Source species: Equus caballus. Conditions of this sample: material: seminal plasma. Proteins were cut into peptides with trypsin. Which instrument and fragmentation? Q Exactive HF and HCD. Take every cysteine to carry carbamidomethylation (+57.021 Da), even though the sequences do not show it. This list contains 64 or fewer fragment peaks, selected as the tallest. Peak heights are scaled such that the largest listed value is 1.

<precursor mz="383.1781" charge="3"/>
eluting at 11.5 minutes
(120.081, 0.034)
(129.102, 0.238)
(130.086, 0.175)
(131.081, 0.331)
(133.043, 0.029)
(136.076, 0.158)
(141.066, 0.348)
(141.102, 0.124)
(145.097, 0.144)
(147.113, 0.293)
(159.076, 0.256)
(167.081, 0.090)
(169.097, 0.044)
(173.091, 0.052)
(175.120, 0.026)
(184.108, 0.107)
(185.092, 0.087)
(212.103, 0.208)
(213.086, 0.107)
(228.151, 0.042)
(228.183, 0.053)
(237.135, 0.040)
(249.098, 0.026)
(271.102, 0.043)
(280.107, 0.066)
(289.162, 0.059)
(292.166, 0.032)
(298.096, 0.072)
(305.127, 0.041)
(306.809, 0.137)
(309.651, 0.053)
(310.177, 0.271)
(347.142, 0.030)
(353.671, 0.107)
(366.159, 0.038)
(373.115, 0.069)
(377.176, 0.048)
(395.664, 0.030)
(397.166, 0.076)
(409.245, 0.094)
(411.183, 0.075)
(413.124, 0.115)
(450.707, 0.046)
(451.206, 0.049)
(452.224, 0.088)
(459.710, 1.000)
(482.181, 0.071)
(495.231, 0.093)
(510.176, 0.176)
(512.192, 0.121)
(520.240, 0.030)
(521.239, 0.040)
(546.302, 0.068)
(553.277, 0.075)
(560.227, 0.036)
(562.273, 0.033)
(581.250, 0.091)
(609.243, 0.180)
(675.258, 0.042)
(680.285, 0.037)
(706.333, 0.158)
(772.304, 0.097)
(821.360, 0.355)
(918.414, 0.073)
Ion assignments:
147.113	y(1) +K
310.177	y(2) +Y
409.245	y(3) +V
546.302	y(4) +H
706.333	y(5) +C
353.671	y(5)²⁺
821.360	y(6) +D
411.183	y(6)²⁺
918.414	y(7) +P
459.710	y(7)²⁺
306.809	y(7)³⁺
495.231	y(8)²⁺ +A
159.076	b(2) +GT
129.102	y(1)-H2O
130.086	y(1)-NH3
292.166	y(2)-H2O
450.707	y(7)-H2O²⁺
141.066	b(2)-H2O
212.103	b(3)-H2O
131.081	a(2)
377.176	prec-H2O³⁺
141.102	int AP-CO
145.097	int TA-CO
169.097	int AP
173.091	int TA
185.092	int PD-CO
213.086	int PD
237.135	int HV
298.096	int CH
373.115	int PDC
397.166	int CHV
413.124	int DCH
510.176	int PDCH
512.192	int DCHV
560.227	int CHVY
609.243	int PDCHV
772.304	int PDCHVY
133.043	C(cam) immonium
136.076	Y immonium
451.206	y(7)-H2O²⁺ iso1
Leading candidate: GTAPDCHVYK
Assignment confidence: firm
Modifications: only the fixed ones; Calculated mass: 1146.5128 Da; Explained intensity: 83%; Protein's organism: Equus caballus; Cleavage: one end was not made by the enzyme; Residues whose order the peaks leave open: G1-T2